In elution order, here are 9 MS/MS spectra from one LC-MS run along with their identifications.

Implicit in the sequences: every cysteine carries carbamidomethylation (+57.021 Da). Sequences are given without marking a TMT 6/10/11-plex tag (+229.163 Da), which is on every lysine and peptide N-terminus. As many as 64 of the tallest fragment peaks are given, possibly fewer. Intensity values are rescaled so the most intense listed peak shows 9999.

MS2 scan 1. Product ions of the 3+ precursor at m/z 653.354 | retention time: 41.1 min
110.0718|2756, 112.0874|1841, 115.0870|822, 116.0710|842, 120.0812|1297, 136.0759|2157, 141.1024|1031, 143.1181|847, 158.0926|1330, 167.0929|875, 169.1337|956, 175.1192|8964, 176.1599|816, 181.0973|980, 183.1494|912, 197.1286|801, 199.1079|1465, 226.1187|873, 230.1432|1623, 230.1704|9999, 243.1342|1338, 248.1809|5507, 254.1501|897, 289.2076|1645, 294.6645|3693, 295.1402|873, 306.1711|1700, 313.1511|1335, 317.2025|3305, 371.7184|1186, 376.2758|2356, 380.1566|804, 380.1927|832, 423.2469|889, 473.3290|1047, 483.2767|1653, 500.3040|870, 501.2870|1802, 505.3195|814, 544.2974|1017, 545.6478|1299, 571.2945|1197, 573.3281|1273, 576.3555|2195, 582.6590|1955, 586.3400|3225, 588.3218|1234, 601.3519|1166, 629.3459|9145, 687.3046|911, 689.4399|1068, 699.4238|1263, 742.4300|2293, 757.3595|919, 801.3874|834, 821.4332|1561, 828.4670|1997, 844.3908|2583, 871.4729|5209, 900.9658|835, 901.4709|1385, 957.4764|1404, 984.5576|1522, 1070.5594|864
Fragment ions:
  112.0874 R-NH3 immonium
  158.0926 y1-NH3
  175.1192 y1
  230.1432 y3++
  230.1704 whole tag
  243.1342 int IE
  289.2076 a1
  294.6645 y4++
  295.1402 int PSQ-H2O
  313.1511 int PSQ
  317.2025 b1
  483.2767 b3-H2O
  501.2870 b3
  544.2974 y9++
  571.2945 y4-NH3
  588.3218 y4
  601.3519 a4
  629.3459 b4
  742.4300 b5
  757.3595 y6-NH3
  821.4332 y14++
  844.3908 y7-NH3
  871.4729 b6
  957.4764 y8-NH3
  984.5576 b7
  1070.5594 y9-NH3
Leading candidate: SPSQIELLSADEQRR
Probability: 99%
Close rivals: none in contention
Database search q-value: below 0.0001; From protein: Bifunctional protein PyrR (pyrR, Q31NM0); Location: 2-16; Protein's organism: Synechococcus elongatus; Neutral mass: 1957.040 Da

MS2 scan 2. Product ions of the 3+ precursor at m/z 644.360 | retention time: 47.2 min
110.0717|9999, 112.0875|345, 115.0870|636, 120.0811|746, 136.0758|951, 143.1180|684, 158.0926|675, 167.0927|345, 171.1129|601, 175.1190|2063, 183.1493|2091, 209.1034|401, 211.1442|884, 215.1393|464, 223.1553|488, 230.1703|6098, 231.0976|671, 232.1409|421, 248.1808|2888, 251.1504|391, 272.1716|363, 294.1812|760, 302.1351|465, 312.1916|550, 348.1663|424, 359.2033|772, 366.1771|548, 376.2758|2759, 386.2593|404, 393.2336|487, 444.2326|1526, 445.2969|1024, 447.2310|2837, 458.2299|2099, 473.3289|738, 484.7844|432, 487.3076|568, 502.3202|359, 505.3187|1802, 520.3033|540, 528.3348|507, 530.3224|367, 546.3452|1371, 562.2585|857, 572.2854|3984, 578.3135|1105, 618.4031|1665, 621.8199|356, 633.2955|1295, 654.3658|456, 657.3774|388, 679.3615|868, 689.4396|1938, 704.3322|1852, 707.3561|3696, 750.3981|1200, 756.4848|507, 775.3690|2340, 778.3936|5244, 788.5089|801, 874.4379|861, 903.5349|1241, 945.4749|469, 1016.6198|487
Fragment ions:
  110.0717 H immonium
  136.0758 Y immonium
  143.1180 int VA-CO
  171.1129 int VA
  209.1034 int AH
  223.1553 int HL-CO
  230.1703 whole tag
  251.1504 int HL
  366.1771 int HLD
  376.2758 y1
  393.2336 b1
  458.2299 b6++
  487.3076 y2-H2O
  505.3187 y2
  572.2854 b8++
  578.3135 b3
  618.4031 y3
  621.8199 b9++
  679.3615 a4
  689.4396 y4
  707.3561 b4
  750.3981 a5
  778.3936 b5
  788.5089 y5
  903.5349 y6
  1016.6198 y7
Leading candidate: YGQEAHLDVALEK
Probability: 99%
Close rivals: none in contention
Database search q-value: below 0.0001; From protein: DUF2854 domain-containing protein (Synpcc7942_1497, Q31N42); Location: 92-104; Protein's organism: Synechococcus elongatus; Neutral mass: 1930.058 Da

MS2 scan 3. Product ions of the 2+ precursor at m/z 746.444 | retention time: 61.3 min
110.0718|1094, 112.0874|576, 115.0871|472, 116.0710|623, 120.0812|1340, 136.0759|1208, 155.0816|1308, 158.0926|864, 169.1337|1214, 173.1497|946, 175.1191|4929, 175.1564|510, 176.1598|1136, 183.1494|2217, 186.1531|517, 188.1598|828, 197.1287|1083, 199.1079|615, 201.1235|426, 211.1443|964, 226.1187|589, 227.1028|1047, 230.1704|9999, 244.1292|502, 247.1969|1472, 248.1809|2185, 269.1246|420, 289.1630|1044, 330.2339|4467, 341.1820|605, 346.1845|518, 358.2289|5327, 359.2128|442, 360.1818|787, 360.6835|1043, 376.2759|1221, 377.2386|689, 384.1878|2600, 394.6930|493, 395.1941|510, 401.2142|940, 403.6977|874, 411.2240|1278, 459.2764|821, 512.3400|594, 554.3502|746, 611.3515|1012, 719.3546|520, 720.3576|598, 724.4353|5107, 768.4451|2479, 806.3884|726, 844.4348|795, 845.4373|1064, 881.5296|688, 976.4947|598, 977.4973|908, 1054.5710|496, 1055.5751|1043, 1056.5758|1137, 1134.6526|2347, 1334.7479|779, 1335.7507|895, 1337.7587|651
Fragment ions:
  112.0874 R-NH3 immonium
  158.0926 y1-NH3
  175.1191 y1
  230.1704 whole tag
  330.2339 a1
  358.2289 b1
  384.1878 y3-NH3
  401.2142 y3
  411.2240 int PVVD
  554.3502 b3
  611.3515 y5
  724.4353 y6
  768.4451 b5
  881.5296 b6
  1134.6526 y10
Leading candidate: QPVVDLPLPER
Probability: 99%
Close rivals: none in contention
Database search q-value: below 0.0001; From protein: Branched-chain amino-acid ABC transport system periplasmic binding protein (SEA0029, Q935X0); Location: 337-347; Protein's organism: Synechococcus elongatus; Neutral mass: 1490.873 Da

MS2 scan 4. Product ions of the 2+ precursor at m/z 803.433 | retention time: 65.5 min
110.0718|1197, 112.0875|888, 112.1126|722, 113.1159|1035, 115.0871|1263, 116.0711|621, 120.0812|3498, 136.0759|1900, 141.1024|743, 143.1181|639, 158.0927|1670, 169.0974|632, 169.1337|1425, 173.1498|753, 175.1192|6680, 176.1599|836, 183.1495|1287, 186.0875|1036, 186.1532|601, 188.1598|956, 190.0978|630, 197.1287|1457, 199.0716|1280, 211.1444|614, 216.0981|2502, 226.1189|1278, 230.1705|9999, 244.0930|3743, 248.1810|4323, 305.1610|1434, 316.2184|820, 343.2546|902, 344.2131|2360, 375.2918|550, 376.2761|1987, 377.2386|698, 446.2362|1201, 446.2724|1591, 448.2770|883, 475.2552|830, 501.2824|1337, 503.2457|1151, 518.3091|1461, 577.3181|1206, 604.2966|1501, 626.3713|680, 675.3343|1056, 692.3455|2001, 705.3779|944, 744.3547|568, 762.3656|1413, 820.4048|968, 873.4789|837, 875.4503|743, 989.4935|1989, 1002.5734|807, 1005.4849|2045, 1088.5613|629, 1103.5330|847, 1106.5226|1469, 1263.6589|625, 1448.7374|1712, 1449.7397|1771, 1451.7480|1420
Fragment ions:
  112.0875 R-NH3 immonium
  120.0812 F immonium
  158.0927 y1-NH3
  175.1192 y1
  230.1705 whole tag
  305.1610 y2-NH3
  316.2184 a1
  344.2131 b1
  475.2552 b2
  501.2824 y4-NH3
  518.3091 y4
  604.2966 b3
  675.3343 b4
  744.3547 b5-H2O
  762.3656 b5
  875.4503 b6
  989.4935 b7
  1002.5734 y9
  1088.5613 b8
Leading candidate: NMEASLNVPVFR
Probability: 99%
Close rivals: none in contention
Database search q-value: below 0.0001; From protein: Dihydrolipoamide acetyltransferase component of pyruvate dehydrogenase complex (Synpcc7942_1068, Q31PC1); Location: 224-235; Protein's organism: Synechococcus elongatus; Neutral mass: 1604.851 Da

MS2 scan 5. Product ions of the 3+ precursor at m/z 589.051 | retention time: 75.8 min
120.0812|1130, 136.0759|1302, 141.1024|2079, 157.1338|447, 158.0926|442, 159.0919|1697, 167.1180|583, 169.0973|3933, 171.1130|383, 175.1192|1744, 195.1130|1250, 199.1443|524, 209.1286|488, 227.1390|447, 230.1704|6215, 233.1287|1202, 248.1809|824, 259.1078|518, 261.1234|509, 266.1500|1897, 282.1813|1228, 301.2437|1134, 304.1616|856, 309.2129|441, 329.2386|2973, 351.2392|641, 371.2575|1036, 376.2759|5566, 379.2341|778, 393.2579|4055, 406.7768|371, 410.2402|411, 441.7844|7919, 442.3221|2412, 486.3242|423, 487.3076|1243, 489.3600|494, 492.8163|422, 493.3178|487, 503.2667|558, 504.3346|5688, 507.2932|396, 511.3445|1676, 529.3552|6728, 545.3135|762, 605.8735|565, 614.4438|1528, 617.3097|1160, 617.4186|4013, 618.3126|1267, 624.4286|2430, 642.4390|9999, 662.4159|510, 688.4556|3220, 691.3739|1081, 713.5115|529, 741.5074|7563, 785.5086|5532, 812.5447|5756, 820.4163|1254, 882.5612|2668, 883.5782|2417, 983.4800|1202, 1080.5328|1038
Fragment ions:
  141.1024 int AP-CO
  167.1180 int PP-CO
  169.0973 int AP
  171.1130 int VA
  195.1130 int PP
  230.1704 whole tag
  266.1500 int APP
  282.1813 int PAL
  301.2437 a1
  309.2129 y3++
  329.2386 b1
  376.2759 y1
  379.2341 int PPAL
  393.2579 y5++
  410.2402 int PALQ
  441.7844 y6++
  442.3221 b2
  486.3242 y2-H2O
  487.3076 y2-NH3
  504.3346 y2
  507.2932 int PPALQ
  511.3445 b3-H2O
  529.3552 b3
  614.4438 a4
  617.4186 y3
  624.4286 b4-H2O
  642.4390 b4
  662.4159 y11++
  688.4556 y4
  713.5115 a5
  741.5074 b5
  785.5086 y5
  812.5447 b6
  882.5612 y6
  883.5782 b7
Leading candidate: VLSIVAAPPALQK
Probability: 99%
Close rivals: none in contention
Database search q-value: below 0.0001; From protein: Uracil phosphoribosyltransferase (upp, Q31MH4); Location: 165-177; Protein's organism: Synechococcus elongatus; Neutral mass: 1764.131 Da

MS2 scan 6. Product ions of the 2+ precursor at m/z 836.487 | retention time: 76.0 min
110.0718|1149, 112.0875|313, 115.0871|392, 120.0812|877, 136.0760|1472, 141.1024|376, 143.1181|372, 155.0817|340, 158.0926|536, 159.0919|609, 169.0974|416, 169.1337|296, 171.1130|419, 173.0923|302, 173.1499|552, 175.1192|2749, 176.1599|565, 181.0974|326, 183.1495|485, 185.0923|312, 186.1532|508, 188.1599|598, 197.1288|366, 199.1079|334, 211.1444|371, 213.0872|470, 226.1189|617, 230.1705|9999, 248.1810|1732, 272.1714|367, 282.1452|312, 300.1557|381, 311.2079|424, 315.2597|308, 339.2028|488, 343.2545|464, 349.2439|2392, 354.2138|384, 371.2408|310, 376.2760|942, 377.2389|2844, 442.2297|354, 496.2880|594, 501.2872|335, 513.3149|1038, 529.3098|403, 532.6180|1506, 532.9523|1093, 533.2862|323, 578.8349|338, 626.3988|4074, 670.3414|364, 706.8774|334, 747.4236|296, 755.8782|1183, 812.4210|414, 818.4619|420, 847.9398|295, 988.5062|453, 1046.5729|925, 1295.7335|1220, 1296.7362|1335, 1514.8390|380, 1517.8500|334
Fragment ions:
  112.0875 R-NH3 immonium
  120.0812 F immonium
  158.0926 y1-NH3
  175.1192 y1
  226.1189 int PAG
  230.1705 whole tag
  282.1452 int PTT-H2O
  300.1557 int PTT
  339.2028 int IPAG
  349.2439 a1
  377.2389 b1
  442.2297 int PTTAA
  496.2880 y5-NH3
  513.3149 y5
  626.3988 y6
  747.4236 b5
  818.4619 b6
  1046.5729 b8
  1295.7335 y13
  1296.7362 y13 isotope
Leading candidate: FPTTAAIDIPAGLR
Probability: 90%
Close rivals: none in contention
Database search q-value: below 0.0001; From protein: Glutathione S-transferase (Synpcc7942_0788, Q31Q49); Location: 203-216; Protein's organism: Synechococcus elongatus; Neutral mass: 1670.959 Da

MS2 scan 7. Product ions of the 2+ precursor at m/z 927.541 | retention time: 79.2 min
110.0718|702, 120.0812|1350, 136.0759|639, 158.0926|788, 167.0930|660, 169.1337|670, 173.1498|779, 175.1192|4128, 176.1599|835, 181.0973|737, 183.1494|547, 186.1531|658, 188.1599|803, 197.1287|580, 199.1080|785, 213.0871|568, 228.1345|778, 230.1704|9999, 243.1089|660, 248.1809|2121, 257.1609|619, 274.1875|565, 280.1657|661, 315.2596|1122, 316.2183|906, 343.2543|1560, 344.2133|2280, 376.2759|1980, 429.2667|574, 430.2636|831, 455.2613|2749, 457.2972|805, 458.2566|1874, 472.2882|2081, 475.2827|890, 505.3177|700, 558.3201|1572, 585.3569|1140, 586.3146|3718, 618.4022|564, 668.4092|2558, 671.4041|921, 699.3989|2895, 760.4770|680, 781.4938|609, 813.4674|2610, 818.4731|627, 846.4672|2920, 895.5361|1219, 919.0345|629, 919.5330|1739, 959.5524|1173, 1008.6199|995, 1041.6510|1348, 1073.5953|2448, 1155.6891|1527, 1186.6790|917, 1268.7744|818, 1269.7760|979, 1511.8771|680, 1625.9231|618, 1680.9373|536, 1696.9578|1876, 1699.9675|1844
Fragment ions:
  120.0812 F immonium
  158.0926 y1-NH3
  169.1337 int PV-CO
  175.1192 y1
  181.0973 int PT-H2O
  197.1287 int PV
  199.1080 int PT
  228.1345 int IN
  230.1704 whole tag
  243.1089 int NQ
  257.1609 y2-NH3
  274.1875 y2
  316.2183 a1
  344.2133 b1
  430.2636 a2
  455.2613 y4-NH3
  458.2566 b2
  472.2882 y4
  558.3201 a3
  586.3146 b3
  668.4092 y6
  671.4041 a4
  699.3989 b4
  781.4938 y7
  818.4731 a5
  846.4672 b5
  895.5361 y8
  919.0345 precursor-NH3++
  959.5524 b6
  1008.6199 y9
  1073.5953 b7
  1155.6891 y10
  1186.6790 b8
  1268.7744 y11
  1269.7760 y11 isotope
Leading candidate: NNQLFINIPVPTVR
Probability: 99%
Close rivals: none in contention
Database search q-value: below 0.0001; From protein: Secretion protein HlyD (Synpcc7942_2368, Q31KM1); Location: 211-224; Protein's organism: Synechococcus elongatus; Neutral mass: 1853.067 Da

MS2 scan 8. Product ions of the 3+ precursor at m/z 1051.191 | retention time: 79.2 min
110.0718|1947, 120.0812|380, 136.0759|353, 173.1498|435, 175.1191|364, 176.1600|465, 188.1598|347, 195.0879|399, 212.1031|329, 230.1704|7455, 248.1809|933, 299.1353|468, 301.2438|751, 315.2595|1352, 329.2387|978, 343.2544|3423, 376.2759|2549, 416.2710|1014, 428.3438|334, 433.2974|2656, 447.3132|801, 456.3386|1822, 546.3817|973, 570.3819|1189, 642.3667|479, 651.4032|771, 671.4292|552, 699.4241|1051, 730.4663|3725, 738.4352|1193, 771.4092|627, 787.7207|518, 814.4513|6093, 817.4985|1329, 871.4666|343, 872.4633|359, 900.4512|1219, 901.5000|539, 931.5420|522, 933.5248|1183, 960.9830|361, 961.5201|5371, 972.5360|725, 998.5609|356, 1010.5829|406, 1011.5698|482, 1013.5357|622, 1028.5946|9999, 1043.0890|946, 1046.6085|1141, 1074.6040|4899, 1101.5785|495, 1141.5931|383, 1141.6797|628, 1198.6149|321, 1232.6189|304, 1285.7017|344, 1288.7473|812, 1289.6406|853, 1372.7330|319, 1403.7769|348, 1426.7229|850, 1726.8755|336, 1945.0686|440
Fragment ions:
  110.0718 H immonium
  120.0812 F immonium
  136.0759 Y immonium
  230.1704 whole tag
  301.2438 a1
  329.2387 b1
  376.2759 y1
  416.2710 b2
  447.3132 y2
  642.3667 b4
  651.4032 y4
  738.4352 y5
  771.4092 b5
  900.4512 b6
  901.5000 y6
  972.5360 y7
  1013.5357 b7
  1101.5785 y8
  1141.5931 b8
  1198.6149 b9
  1232.6189 y9
  1289.6406 y10
  1426.7229 b11
Leading candidate: VSPEEELQGLDIGEHGMEAYSGFAK
Probability: 99%
Close rivals: none in contention
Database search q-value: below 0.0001; Neutral mass: 3150.551 Da
Probably mixed in: LLNEDFIPNSPSLGK, charge 2, m/z 1051.60; its peaks: y2 433.2974, b2 456.3386, y3 546.3817, b3 570.3819, b4 699.4241, y5 730.4663, b5 814.4513, y6 817.4985, y7 931.5420, b6 961.5201, y8 1028.5946, b7 1074.6040, y9 1141.6797, b9 1285.7017, y10 1288.7473, b10 1372.7330, y11 1403.7769

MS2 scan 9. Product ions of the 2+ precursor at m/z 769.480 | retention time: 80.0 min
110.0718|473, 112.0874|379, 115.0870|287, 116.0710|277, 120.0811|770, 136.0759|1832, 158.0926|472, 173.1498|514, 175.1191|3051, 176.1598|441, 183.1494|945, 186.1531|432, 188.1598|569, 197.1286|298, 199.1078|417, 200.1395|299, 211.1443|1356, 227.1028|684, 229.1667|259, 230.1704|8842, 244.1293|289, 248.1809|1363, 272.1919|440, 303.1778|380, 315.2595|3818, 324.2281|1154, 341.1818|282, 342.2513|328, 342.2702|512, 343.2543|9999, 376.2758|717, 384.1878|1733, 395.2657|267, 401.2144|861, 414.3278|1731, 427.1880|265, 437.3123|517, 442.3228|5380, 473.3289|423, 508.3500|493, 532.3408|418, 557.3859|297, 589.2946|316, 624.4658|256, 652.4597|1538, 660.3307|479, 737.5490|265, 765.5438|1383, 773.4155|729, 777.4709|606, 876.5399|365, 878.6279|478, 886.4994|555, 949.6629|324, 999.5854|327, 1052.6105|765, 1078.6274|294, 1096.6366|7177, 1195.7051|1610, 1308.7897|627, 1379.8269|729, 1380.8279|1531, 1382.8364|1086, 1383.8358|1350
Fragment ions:
  112.0874 R-NH3 immonium
  158.0926 y1-NH3
  175.1191 y1
  183.1494 int PL-CO
  197.1286 int VP
  199.1078 int TP
  211.1443 int PL
  227.1028 int PE
  230.1704 whole tag
  315.2595 a1
  324.2281 int PLI
  343.2543 b1
  384.1878 y3-NH3
  401.2144 y3
  414.3278 a2
  437.3123 int PLIL
  442.3228 b2
  508.3500 int PLILA
  589.2946 y5
  624.4658 a4
  652.4597 b4
  660.3307 y6
  737.5490 a5
  765.5438 b5
  773.4155 y7
  878.6279 b6
  886.4994 y8
  949.6629 b7
  999.5854 y9
  1078.6274 y10-H2O
  1096.6366 y10
  1195.7051 y11
Leading candidate: LVPLILASTPER
Probability: 99%
Close rivals: none in contention
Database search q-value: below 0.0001; From protein: DUF3086 domain-containing protein (Synpcc7942_0380, Q31RA7); Location: 252-263; Protein's organism: Synechococcus elongatus; Neutral mass: 1536.945 Da

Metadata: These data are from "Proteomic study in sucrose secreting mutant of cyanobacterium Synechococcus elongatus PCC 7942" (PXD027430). The sample is from Synechococcus elongatus PCC 7942 = FACHB-805. Proteomic analysis of a Synechococcus elongatus PCC 7942 strain engineered for inducible sucrose secretion, to see how sucrose export changes the proteome. Samples were TMT-labelled and pooled, so the single run holds several conditions mixed together. Sample conditions: strain: PCC 7942. Proteins were subjected to digestion with trypsin. Which instrument? Q Exactive HF.